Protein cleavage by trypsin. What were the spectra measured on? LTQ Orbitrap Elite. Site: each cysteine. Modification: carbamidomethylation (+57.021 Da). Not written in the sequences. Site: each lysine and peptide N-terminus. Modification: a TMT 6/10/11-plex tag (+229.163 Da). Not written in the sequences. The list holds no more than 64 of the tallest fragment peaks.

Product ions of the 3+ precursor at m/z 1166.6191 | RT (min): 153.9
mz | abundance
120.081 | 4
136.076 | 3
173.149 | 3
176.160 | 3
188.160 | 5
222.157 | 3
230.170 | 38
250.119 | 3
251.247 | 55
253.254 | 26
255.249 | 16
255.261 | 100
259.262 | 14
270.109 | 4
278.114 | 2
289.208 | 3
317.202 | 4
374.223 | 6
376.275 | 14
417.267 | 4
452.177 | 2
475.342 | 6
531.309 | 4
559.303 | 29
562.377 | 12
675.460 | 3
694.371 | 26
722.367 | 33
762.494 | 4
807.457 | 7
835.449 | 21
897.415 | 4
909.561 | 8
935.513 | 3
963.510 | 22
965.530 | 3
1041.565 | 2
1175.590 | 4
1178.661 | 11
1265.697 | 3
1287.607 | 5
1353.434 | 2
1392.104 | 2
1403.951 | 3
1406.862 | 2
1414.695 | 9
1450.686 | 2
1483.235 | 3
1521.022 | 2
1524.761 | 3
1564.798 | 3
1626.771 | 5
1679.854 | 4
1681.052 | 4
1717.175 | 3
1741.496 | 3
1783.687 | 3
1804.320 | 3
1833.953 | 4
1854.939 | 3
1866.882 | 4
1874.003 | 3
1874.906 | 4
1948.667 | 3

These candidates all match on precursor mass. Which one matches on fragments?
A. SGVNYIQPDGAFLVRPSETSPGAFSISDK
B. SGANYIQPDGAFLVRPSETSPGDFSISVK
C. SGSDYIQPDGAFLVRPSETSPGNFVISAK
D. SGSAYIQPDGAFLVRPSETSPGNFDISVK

Answer: B (SGANYIQPDGAFLVRPSETSPGDFSISVK).

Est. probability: 99%
Fragment assignments:
  230.170 intact tag
  722.367 b5
  559.303 b4
  694.371 a5
  963.510 b7
  835.449 b6
  376.275 y1
  562.377 y3
  1178.661 y9
  909.561 y6
  807.457 a6
  374.223 b2
  475.342 y2
  1679.854 y14
  317.202 b1
  270.109 int PDG
  417.267 a3
  120.081 imm. F
  1175.590 b9
  762.494 y5
  531.309 a4
  1564.798 y13-H2O
  935.513 a7
  136.076 imm. Y
  1265.697 y10
  289.208 a1
  675.460 y4